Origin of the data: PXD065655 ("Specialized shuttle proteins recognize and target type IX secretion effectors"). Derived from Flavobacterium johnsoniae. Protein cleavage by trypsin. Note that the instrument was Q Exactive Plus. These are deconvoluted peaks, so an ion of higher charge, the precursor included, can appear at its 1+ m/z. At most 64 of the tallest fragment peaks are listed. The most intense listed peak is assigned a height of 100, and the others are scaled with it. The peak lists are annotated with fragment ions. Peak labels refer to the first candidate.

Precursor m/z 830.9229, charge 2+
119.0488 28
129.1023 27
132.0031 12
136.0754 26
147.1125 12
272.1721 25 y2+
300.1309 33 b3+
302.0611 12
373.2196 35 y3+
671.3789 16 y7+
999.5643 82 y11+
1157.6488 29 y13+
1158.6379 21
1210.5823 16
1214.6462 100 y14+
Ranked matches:
* GNQFGSAGGTLGGAITPR (90%)
Calculated mass: 1659.8329 Da; Mass error: -1.0 ppm; Bonds covered: 7 of 17; Protein's organism: Flavobacterium johnsoniae